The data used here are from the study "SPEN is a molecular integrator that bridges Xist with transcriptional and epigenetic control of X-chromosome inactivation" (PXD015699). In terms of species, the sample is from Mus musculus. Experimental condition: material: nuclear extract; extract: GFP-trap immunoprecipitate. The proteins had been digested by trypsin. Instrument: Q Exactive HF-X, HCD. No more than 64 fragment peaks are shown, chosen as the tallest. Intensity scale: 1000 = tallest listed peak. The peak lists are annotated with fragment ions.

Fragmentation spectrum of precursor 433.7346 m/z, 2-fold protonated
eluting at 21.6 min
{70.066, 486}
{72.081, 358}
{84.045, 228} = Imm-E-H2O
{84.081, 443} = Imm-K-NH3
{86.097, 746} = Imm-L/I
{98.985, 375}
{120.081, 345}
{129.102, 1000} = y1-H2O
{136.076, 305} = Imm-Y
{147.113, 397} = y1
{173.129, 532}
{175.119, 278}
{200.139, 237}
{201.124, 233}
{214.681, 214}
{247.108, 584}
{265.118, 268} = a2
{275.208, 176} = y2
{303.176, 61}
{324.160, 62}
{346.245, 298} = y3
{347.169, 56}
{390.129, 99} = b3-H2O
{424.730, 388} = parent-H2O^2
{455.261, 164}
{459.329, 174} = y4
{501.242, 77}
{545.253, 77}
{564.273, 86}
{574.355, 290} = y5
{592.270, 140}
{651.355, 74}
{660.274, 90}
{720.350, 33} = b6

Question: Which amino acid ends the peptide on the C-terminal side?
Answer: Lysine [K].

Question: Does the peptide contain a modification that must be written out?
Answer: None.

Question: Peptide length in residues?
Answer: 7 residues long.

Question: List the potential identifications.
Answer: EYDLAKK (high, 99%)

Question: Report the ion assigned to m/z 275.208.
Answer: Identity of m/z 275.208: y2 - the last 2 residues (KK), charge 1+.